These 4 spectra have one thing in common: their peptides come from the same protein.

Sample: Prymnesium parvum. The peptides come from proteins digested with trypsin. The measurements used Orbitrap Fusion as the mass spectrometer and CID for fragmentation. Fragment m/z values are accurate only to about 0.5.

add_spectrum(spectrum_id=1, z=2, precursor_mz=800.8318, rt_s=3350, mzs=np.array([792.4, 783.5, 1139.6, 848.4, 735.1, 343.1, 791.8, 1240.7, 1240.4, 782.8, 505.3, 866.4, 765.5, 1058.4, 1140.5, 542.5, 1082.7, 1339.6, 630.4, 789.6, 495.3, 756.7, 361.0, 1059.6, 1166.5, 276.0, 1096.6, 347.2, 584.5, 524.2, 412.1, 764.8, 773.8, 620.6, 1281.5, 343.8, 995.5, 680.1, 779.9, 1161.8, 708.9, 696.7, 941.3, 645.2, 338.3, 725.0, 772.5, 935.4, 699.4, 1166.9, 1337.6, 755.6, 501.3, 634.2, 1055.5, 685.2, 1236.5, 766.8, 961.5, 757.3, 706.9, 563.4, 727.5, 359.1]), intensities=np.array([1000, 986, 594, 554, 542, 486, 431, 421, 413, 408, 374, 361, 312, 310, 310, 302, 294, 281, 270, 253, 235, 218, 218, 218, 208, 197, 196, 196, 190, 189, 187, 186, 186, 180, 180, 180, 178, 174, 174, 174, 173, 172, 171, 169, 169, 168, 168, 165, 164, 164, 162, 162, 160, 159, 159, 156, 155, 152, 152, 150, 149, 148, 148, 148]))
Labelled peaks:
- y2, 276.0
- b3-H2O, 343.1
- y3, 347.2
- b3, 361.0
- b5-H2O, 501.3
- y6, 680.1
- b7, 735.1
- parent-H2O²⁺, 791.8
- y7, 866.4
- y8, 995.5
- y9, 1082.7
- y10, 1139.6
- y10 13C, 1140.5
- b11-H2O, 1236.5
- y11, 1240.7
- y12, 1339.6
Possible peptides:
- C(+57.02)TVTGSEWM(+15.99)DAAEK (prob. 99%)

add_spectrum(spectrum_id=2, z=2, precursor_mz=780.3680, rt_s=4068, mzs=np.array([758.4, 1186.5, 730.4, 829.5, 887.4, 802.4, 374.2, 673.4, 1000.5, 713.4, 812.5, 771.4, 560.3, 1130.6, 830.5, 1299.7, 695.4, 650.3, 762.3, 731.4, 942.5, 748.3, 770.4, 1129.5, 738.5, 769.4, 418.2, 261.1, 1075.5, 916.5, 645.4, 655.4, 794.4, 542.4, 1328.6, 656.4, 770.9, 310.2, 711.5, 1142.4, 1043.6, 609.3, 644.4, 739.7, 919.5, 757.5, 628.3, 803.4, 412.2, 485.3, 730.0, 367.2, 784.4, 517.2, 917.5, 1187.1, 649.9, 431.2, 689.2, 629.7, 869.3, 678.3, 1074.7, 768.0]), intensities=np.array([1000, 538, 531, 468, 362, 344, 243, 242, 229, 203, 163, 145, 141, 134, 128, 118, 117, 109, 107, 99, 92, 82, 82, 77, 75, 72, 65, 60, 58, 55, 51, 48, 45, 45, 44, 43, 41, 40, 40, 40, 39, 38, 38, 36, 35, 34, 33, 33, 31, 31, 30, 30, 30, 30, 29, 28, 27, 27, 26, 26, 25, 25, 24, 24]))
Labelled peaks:
- b2, 261.1
- b3, 374.2
- y4, 418.2
- b4, 431.2
- b5-H2O, 542.4
- b5, 560.3
- y6-NH3, 644.4
- a6, 645.4
- y12²⁺, 650.3
- b6-H2O, 655.4
- b6, 673.4
- y7, 758.4
- parent-H2O²⁺, 771.4
- b7-H2O, 784.4
- b7, 802.4
- b7 13C, 803.4
- y8-H2O, 869.3
- y8, 887.4
- y9, 1000.5
- y10, 1129.5
- y11, 1186.5
- y12, 1299.7
- b12, 1328.6
Possible peptides:
- M(+15.99)LIGELEPNEGEGR (prob. 99%)

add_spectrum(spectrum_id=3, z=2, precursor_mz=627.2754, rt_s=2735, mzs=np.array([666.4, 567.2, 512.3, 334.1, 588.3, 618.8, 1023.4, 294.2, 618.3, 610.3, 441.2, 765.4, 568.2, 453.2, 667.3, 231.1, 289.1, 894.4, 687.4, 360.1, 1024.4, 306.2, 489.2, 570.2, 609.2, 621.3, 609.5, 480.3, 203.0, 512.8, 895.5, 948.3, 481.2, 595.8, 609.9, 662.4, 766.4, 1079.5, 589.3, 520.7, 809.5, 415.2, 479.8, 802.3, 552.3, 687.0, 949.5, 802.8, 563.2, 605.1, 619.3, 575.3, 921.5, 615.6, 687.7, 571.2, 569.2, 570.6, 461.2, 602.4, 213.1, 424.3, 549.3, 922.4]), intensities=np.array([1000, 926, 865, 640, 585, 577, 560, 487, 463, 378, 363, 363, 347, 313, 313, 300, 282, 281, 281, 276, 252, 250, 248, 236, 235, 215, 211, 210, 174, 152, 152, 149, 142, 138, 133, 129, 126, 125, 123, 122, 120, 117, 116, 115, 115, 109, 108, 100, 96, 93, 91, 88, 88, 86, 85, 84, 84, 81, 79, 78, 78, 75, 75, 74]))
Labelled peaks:
- a2, 203.0
- b2-H2O, 213.1
- b2, 231.1
- y2-NH3, 289.1
- y2, 306.2
- y5²⁺, 334.1
- b3, 360.1
- y3, 453.2
- a4, 461.2
- b4, 489.2
- y8²⁺, 512.3
- y4-H2O, 549.3
- y4, 567.2
- y4 13C, 568.2
- b5-H2O, 570.2
- b5, 588.3
- b5 13C, 589.3
- parent-H2O²⁺, 618.3
- y5, 666.4
- y5 13C, 667.3
- b6, 687.4
- y6, 765.4
- y6 13C, 766.4
- y7, 894.4
- y7 13C, 895.5
- b8, 948.3
- b8 13C, 949.5
- y8, 1023.4
- y8 13C, 1024.4
- b9, 1079.5
Possible peptides:
- TEEEVVNM(+15.99)MR (prob. 95%)

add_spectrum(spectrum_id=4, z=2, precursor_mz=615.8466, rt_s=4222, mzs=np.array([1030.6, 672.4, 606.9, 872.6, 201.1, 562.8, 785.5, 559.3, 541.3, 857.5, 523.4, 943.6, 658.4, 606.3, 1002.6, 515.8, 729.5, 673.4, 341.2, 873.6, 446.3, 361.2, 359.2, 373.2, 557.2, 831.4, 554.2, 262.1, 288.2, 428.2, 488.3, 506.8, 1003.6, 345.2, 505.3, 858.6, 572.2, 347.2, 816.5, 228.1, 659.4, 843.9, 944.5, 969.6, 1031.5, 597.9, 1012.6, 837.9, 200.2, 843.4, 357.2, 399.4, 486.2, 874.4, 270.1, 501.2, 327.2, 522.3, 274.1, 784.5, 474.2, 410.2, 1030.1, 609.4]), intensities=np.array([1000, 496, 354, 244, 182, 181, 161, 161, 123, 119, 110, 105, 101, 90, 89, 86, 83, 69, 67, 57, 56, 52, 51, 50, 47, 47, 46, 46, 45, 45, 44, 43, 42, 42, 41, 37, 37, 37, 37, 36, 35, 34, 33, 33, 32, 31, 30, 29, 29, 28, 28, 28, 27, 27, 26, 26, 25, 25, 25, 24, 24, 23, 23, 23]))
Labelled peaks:
- b2, 201.1
- y2, 262.1
- b3-H2O, 270.1
- b3, 288.2
- b4-H2O, 341.2
- b4, 359.2
- y3, 361.2
- b5-H2O, 428.2
- b5, 446.3
- y4, 474.2
- y10²⁺, 515.8
- b6-H2O, 541.3
- b6, 559.3
- parent-H2O²⁺, 606.9
- y6, 672.4
- y6 13C, 673.4
- a8, 729.5
- y7, 785.5
- y8, 872.6
- y8 13C, 873.6
- y9, 943.6
- y9 13C, 944.5
- b10, 969.6
- y10-H2O, 1012.6
- y10, 1030.6
- y10 13C, 1031.5
Possible peptides:
- TVSASLPTIVDK (prob. 99%)

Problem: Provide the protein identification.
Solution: ABC transporter domain-containing protein (AB1Y20_005507, A0AB34J6F6).

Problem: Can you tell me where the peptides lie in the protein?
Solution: TVSASLPTIVDK (143-154), TEEEVVNMMR (494-503), MLIGELEPNEGEGR (692-705), CTVTGSEWMDAAEK (957-970).

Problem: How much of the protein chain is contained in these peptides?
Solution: The covered part amounts to 50 of 1045 residues (5%).